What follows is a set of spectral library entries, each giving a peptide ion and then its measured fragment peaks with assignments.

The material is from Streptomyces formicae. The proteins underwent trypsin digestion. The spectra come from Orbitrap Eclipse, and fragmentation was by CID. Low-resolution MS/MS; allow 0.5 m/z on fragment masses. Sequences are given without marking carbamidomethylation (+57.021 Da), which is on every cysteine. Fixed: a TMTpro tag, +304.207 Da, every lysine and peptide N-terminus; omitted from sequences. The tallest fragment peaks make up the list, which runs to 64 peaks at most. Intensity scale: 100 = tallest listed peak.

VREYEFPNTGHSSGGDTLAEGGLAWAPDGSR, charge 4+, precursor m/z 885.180
319.17:5% <y3>;
531.29:28% <y5>;
532.26:9% <y5 iso1>;
602.32:29% <y6>;
603.24:12% <y6 iso1>;
663.43:4%;
680.18:4%;
708.36:6%;
713.94:9% <b17³⁺>;
745.67:5%;
751.58:12%;
752.04:9%;
775.57:29%;
788.41:44% <y7>;
789.36:20% <y7 iso1>;
790.31:4%;
818.07:15% <b11²⁺>;
818.70:49%;
837.34:21% <y17²⁺ or b21³⁺>;
837.85:16%;
847.47:3%;
850.49:11%;
856.29:42% <b22³⁺>;
856.84:41%;
859.43:26% <y8>;
860.41:17% <y8 iso1>;
861.38:6%;
893.98:19% <b23³⁺>;
894.49:19%;
911.99:6%;
917.68:71% <b24³⁺>;
918.21:100%;
964.87:4%;
965.38:4%;
970.40:6%;
970.91:12%;
972.38:4% <y9>;
973.58:3%;
979.69:40% <b25³⁺>;
980.12:27%;
980.45:18%;
1003.40:46% <b26³⁺>;
1003.81:46%;
1004.13:21%;
1004.51:7%;
1029.56:5% <y10>;
1030.48:4% <y10 iso1>;
1074.20:5%;
1086.51:7% <y11>;
1087.51:9%;
1088.49:3%;
1127.54:5%;
1163.05:4%;
1215.58:5% <y12>;
1216.54:3% <y12 iso1>;
1227.11:6%;
1284.08:8% <b22²⁺>;
1284.62:7%;
1285.06:4%;
1286.59:3% <y13>;
1287.57:5%;
1376.19:6%;
1376.64:7%;
1377.21:4%
Confidence: 99%

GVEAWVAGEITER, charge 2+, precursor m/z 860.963
461.33:15% <b2>;
518.34:24% <y4>;
559.66:14%;
590.37:39% <b3>;
602.37:11%;
603.81:15%;
661.32:27% <b4>;
666.67:10%;
704.41:27% <y6>;
733.88:11%;
752.25:10%;
763.30:9%;
775.50:21% <y7>;
799.40:10%;
800.35:13%;
808.44:38%;
815.79:10%;
816.84:16%;
822.30:10%;
824.37:12%;
825.89:56%;
831.24:12%;
832.16:12%;
833.34:9%;
834.24:11%;
834.57:55%;
834.91:26%;
836.71:14%;
838.89:16%;
839.92:11%;
840.62:10%;
842.83:12%;
843.28:23%;
846.14:9%;
847.43:21% <b5>;
851.95:35% <p-H2O²⁺>;
874.53:13% <y8>;
946.50:39% <b6>;
966.54:10%;
1017.57:21% <b7>;
1060.50:29% <y9>;
1063.47:15%;
1074.65:10% <b8>;
1095.94:9%;
1131.65:48% <y10>;
1132.45:9%;
1203.63:34% <b9>;
1260.62:31% <y11>;
1316.58:13% <b10>;
1332.67:42%;
1359.69:22% <y12>;
1417.73:9% <b11>;
1491.74:17%;
1546.80:14% <b12>;
1559.75:29%;
1560.46:12%;
1560.82:39%;
1561.82:36%;
1562.84:25%;
1563.82:100%;
1564.71:55%;
1565.73:80%;
1566.74:70%;
1591.67:10%
Confidence: 99%

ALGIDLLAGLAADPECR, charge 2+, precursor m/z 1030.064
335.16:8% <y2>;
376.23:8% <b1>;
489.33:6% <b2>;
546.35:4% <b3>;
561.22:85% <y4>;
562.21:32% <y4 iso1>;
563.17:4%;
659.44:9% <b4>;
660.46:4% <b4 iso1>;
774.46:25% <b5>;
775.50:12% <b5 iso1>;
818.42:7% <y7>;
819.38:6%;
887.52:10% <b6>;
888.57:7% <b6 iso1>;
891.44:4%;
891.84:4%;
909.57:6%;
931.54:5% <y8>;
956.91:4%;
969.81:6%;
970.46:4% <y9-H2O>;
978.05:4%;
988.41:9% <y9>;
989.51:10%;
995.43:4%;
995.89:4%;
1000.69:15% <b7>;
1001.62:15%;
1008.43:4%;
1012.48:12%;
1059.46:10% <y10>;
1060.47:9%;
1071.65:9% <b8>;
1072.65:11%;
1128.67:6% <b9>;
1129.62:7%;
1172.48:5% <y11>;
1173.54:6%;
1241.85:9% <b10>;
1242.81:14%;
1285.66:13% <y12>;
1286.66:24%;
1287.64:4%;
1312.73:5% <b11>;
1313.76:11%;
1383.82:5% <b12>;
1384.78:7%;
1400.67:5% <y13>;
1401.69:13%;
1498.89:42% <b13>;
1499.90:100%;
1500.89:12%;
1570.73:4% <y15>;
1571.79:17%;
1684.88:16%;
1725.93:4%;
1899.92:8%;
1900.92:5%;
1901.97:5%;
1902.97:9%;
1903.91:8%;
1904.86:9%;
1905.95:7%
Confidence: 99%

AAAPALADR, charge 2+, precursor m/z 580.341
175.09:18% <y1>;
230.15:6%;
305.24:9%;
343.75:6%;
344.17:7% <y3-NH3>;
348.21:6%;
376.28:23% <b1>;
427.23:7%;
437.11:6%;
437.68:9%;
447.25:14% <b2>;
451.31:16%;
458.77:19%;
472.66:13%;
473.19:18%;
473.90:7%;
506.28:6%;
518.36:35% <b3>;
529.21:10%;
529.79:13%;
540.22:5%;
545.43:38% <y5>;
548.34:92%;
548.75:7%;
549.32:8%;
550.06:9%;
552.35:30%;
554.11:13%;
559.28:15%;
559.66:7%;
562.37:48%;
564.51:5%;
565.39:12%;
568.13:5%;
568.67:11%;
571.42:40% <p-H2O²⁺>;
574.16:7%;
574.54:8%;
593.86:9%;
594.33:12%;
594.77:7%;
628.92:5%;
642.37:21% <y6>;
681.26:10%;
682.39:10%;
686.51:27% <b5>;
713.44:12% <y7>;
767.86:5%;
784.43:36% <y8>;
794.48:6%;
799.46:25% <b6>;
855.41:6%;
870.39:9%;
928.44:7%;
930.52:18%;
985.56:100% <b8>;
998.60:23%;
999.56:75%;
1000.50:27%;
1001.55:36%;
1002.59:74%;
1003.54:56%;
1004.47:66%;
1005.54:50%
Confidence: 99%

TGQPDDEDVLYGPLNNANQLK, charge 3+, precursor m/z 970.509
451.26:56% <y1>;
564.37:28% <y2>;
591.40:46% <b3>;
631.28:32%;
631.69:33%;
631.99:16%;
648.46:21%;
649.83:18%;
658.42:31% <y9²⁺>;
658.90:22%;
678.80:20% <b10-H2O²⁺>;
686.80:50% <y10²⁺>;
687.29:72%;
687.84:59% <b10²⁺>;
688.32:32%;
748.45:23%;
760.12:28%;
768.38:28%;
768.89:77% <y11²⁺>;
769.45:19%;
797.90:24% <b12²⁺>;
806.52:43% <y4>;
824.94:20%;
825.43:35% <y12²⁺>;
873.51:43%;
877.69:16% <y5>;
878.66:27%;
918.45:60% <b6>;
919.46:33% <b6 iso1>;
957.43:17%;
991.54:27% <y6>;
992.56:18% <y6 iso1>;
1017.40:27% <b16²⁺>;
1045.19:22% <y16-H2O²⁺>;
1052.41:26%;
1052.97:57% <b17²⁺>;
1053.53:23%;
1086.34:22%;
1114.67:19%;
1151.65:18%;
1162.43:25% <b8>;
1173.56:53% <b19²⁺>;
1173.99:48%;
1174.53:36%;
1230.02:23%;
1230.60:88% <b20²⁺>;
1231.09:32%;
1242.41:26%;
1247.15:31%;
1261.53:48% <b9>;
1262.55:45% <b9 iso1>;
1315.76:26% <y9>;
1316.74:22% <y9 iso1>;
1351.10:17%;
1355.66:23%;
1372.75:42% <y10>;
1373.75:47%;
1374.65:63% <b10>;
1375.58:55% <b10 iso1>;
1537.78:90% <b11>;
1538.73:100% <b11 iso1>;
1539.73:35%;
1594.71:34% <b12>;
1595.72:32% <b12 iso1>
Confidence: 99%